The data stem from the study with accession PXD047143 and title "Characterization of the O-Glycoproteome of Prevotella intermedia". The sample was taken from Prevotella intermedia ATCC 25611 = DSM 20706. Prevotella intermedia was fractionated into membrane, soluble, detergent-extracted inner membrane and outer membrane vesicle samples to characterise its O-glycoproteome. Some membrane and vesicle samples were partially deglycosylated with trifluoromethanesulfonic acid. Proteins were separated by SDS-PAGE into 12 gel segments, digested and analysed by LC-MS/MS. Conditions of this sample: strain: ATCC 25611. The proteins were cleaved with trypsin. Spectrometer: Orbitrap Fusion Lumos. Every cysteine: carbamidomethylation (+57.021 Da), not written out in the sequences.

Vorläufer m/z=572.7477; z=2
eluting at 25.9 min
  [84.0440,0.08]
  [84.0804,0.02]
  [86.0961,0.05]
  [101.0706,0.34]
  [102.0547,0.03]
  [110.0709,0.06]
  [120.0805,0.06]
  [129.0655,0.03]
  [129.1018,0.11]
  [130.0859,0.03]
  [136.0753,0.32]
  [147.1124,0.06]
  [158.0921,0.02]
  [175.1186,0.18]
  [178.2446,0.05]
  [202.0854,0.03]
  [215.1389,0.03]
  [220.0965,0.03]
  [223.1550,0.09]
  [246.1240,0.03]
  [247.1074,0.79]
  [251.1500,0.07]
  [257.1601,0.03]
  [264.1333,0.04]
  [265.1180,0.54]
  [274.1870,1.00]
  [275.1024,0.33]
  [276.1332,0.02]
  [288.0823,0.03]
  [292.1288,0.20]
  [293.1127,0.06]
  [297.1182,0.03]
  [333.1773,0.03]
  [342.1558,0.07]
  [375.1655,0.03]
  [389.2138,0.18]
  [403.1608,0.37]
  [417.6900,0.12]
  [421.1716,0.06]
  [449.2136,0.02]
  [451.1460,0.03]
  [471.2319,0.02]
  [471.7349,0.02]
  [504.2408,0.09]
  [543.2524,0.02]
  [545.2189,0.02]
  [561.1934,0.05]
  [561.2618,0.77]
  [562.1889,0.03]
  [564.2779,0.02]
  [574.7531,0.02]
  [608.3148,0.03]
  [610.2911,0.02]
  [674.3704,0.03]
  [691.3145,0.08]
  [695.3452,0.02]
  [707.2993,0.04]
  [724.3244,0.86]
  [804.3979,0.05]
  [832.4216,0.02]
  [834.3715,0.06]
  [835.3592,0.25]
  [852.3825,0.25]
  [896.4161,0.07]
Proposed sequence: EYQYGDDVR [99%]
Elemental formula: C49H69N13O19 | Mass error: -2.1 ppm | Share of listed intensity explained: 74% | Measured neutral mass: 1143.481 Da | Order not fixed by the main ion series: E1-Y2
Fragment ions:
  [84.0440,0.08] immonium E-H2O
  [84.0804,0.02] unassigned
  [86.0961,0.05] unassigned
  [101.0706,0.34] immonium Q
  [102.0547,0.03] a1
  [110.0709,0.06] unassigned
  [120.0805,0.06] unassigned
  [129.0655,0.03] unassigned
  [129.1018,0.11] unassigned
  [130.0859,0.03] unassigned
  [136.0753,0.32] immonium Y
  [147.1124,0.06] unassigned
  [158.0921,0.02] y1-NH3
  [175.1186,0.18] y1
  [178.2446,0.05] unassigned
  [202.0854,0.03] unassigned
  [215.1389,0.03] unassigned
  [220.0965,0.03] unassigned
  [223.1550,0.09] unassigned
  [246.1240,0.03] unassigned
  [247.1074,0.79] unassigned
  [251.1500,0.07] unassigned
  [257.1601,0.03] y2-NH3
  [264.1333,0.04] int(YQ-CO)
  [265.1180,0.54] a2
  [274.1870,1.00] y2
  [275.1024,0.33] b2-H2O
  [276.1332,0.02] unassigned
  [288.0823,0.03] int(GDD)
  [292.1288,0.20] int(YQ)
  [293.1127,0.06] b2
  [297.1182,0.03] unassigned
  [333.1773,0.03] unassigned
  [342.1558,0.07] unassigned
  [375.1655,0.03] unassigned
  [389.2138,0.18] y3
  [403.1608,0.37] b3-H2O
  [417.6900,0.12] y7-H2O^2
  [421.1716,0.06] b3
  [449.2136,0.02] unassigned
  [451.1460,0.03] int(YGDD)
  [471.2319,0.02] unassigned
  [471.7349,0.02] unassigned
  [504.2408,0.09] y4
  [543.2524,0.02] y5-H2O
  [545.2189,0.02] unassigned
  [561.1934,0.05] unassigned
  [561.2618,0.77] y5
  [562.1889,0.03] unassigned
  [564.2779,0.02] unassigned
  [574.7531,0.02] unassigned
  [608.3148,0.03] unassigned
  [610.2911,0.02] unassigned
  [674.3704,0.03] unassigned
  [691.3145,0.08] unassigned
  [695.3452,0.02] unassigned
  [707.2993,0.04] y6-NH3
  [724.3244,0.86] y6
  [804.3979,0.05] unassigned
  [832.4216,0.02] unassigned
  [834.3715,0.06] y7-H2O
  [835.3592,0.25] y7-NH3
  [852.3825,0.25] y7
  [896.4161,0.07] unassigned